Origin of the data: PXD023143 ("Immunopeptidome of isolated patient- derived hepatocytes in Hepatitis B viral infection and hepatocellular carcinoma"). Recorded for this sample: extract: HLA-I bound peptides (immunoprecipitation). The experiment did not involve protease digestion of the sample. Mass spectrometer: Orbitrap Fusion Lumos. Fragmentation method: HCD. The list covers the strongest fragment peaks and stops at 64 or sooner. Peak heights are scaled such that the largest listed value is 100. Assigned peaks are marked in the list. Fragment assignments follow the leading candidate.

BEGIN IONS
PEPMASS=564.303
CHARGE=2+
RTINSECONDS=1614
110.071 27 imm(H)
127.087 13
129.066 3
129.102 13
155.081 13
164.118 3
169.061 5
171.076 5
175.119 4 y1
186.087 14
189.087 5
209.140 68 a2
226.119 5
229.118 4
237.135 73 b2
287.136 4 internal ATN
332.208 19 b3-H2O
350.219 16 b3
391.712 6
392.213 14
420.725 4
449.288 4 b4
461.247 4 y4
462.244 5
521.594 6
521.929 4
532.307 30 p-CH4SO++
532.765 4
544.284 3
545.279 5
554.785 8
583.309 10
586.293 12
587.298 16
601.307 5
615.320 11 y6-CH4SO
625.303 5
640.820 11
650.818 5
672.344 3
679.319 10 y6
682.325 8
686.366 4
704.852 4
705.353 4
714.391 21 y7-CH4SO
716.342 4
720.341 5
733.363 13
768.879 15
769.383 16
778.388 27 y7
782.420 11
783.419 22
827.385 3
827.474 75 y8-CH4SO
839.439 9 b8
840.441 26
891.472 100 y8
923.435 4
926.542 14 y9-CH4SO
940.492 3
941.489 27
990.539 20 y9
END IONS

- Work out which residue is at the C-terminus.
  R, that is, arginine.

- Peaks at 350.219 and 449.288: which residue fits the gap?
  The gap equals 99.069 and corresponds to valine (V), which has a residue mass of 99.068.

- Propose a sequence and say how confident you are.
  HVIVM[Oxidation]AATNR - very high

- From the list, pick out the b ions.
  b2, b3, b4 and b8.

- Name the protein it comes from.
  Transitional endoplasmic reticulum ATPase (VCP, P55072), residues 340 to 349.